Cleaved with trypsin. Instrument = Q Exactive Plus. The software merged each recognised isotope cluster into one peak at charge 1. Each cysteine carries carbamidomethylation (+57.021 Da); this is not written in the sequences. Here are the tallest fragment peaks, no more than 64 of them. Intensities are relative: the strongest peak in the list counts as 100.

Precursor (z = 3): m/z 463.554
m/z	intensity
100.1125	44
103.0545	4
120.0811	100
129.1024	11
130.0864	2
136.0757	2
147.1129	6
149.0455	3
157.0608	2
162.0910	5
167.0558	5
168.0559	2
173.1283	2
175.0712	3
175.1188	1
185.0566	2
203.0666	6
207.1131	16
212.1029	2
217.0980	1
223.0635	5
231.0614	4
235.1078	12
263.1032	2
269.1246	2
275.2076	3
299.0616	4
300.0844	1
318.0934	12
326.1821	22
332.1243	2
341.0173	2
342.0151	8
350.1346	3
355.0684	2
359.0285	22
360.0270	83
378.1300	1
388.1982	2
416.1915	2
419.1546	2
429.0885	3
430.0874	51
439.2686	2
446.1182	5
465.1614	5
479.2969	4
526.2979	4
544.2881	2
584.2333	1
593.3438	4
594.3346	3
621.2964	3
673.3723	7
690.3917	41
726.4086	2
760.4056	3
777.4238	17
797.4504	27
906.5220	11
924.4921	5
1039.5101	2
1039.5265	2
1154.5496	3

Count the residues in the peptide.
12 amino acid residues.

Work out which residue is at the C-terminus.
K, that is, lysine.

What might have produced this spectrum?
FSDDFSPNGFKK
Assignment confidence: near certain, 99%
Next best: none close

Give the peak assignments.
y1 (147.11), y2 (275.21), y4 (479.30), y5 (593.34), y6 (690.39), y7 (777.42), y8 (924.49), y9 (1039.53), y10 (1154.55), y11 2+ (621.30), b2 (235.11), b3 (350.13), b4 (465.16), y1-H2O (129.10), y1-NH3 (130.09), y6-NH3 (673.37), y7-NH3 (760.41), b2-H2O (217.10), b3-H2O (332.12), a2 (207.11), internal PNG (269.12), internal SDD-H2O (300.08), internal SDD (318.09), internal DDF (378.13), internal PNGF (416.19), internal PNGFK (544.29), F immonium (120.08)

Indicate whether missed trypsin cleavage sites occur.
The number of missed sites is 1: after K11.

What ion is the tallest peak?
The annotation at m/z 120.0811 is F immonium, which stands for the immonium ion of phenylalanine.

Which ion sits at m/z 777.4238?
m/z 777.4238 is y7: the last 7 residues (SPNGFKK), charge 1+.